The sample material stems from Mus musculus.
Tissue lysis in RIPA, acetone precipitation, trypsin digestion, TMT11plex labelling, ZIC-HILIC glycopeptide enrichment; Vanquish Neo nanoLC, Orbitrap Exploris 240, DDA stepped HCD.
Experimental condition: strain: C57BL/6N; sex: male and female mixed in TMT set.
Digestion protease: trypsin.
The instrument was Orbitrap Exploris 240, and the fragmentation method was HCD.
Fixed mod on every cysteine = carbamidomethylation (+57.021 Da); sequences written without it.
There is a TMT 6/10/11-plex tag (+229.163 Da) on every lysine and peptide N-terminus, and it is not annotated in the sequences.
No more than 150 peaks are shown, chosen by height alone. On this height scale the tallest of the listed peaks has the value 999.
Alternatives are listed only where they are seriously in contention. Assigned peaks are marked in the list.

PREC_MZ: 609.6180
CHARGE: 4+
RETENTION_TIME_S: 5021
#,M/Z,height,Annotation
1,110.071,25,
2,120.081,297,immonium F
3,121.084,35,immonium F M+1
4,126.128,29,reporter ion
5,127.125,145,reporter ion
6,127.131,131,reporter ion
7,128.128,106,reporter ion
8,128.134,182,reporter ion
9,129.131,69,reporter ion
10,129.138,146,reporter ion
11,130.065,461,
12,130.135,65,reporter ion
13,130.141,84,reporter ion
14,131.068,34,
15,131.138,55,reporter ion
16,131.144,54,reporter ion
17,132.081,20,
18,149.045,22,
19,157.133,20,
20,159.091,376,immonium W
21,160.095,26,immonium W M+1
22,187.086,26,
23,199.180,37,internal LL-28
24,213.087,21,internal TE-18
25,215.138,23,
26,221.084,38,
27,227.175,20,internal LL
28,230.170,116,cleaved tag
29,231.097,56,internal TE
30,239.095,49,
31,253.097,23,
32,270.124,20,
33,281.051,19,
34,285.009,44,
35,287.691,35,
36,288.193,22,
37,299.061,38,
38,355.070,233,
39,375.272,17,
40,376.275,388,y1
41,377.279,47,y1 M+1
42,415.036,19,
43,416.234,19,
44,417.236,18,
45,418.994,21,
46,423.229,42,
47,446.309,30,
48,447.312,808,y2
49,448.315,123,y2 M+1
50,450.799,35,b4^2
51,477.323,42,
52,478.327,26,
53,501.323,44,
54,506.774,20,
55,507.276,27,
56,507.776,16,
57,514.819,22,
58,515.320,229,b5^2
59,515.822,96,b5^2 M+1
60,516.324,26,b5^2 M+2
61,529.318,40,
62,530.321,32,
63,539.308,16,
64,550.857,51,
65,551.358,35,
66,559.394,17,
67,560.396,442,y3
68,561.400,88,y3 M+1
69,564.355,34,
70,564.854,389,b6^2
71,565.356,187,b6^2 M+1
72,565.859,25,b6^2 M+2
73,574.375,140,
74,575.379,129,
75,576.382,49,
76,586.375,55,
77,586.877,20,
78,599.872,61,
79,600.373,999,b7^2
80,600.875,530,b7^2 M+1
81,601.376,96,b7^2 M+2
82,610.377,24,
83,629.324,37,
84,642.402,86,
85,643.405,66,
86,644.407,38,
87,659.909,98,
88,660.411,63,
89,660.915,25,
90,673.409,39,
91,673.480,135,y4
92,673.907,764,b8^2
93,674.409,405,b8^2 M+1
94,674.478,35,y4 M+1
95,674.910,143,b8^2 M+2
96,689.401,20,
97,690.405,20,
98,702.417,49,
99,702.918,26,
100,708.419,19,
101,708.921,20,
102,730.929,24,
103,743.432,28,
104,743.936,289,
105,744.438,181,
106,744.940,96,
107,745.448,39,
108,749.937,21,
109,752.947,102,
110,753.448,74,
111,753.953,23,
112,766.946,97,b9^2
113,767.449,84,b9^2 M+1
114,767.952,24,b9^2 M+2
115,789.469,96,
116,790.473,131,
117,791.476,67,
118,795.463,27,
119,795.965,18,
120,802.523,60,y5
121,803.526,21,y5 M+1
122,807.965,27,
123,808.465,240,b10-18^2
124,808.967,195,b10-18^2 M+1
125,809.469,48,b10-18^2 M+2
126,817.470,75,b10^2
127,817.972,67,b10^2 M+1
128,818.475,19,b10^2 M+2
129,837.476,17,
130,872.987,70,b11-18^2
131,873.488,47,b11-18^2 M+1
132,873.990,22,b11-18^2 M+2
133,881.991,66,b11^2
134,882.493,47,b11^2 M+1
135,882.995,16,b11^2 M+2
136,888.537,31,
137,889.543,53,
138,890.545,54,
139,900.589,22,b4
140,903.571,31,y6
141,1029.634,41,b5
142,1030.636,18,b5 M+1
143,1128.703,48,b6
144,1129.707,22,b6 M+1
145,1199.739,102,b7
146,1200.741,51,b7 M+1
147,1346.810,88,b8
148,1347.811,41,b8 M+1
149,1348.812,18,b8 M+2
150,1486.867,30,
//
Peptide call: LKAEEVAFWTELLAK
Est. probability: 0.99
Molecular formula: C107[13C]12H190N21[15N]3O29; Calculated monoisotopic mass: 2434.4444 Da; Error: -0.6 ppm; Measured neutral mass: 2434.443 Da; Stretches of unproven order: L1-E4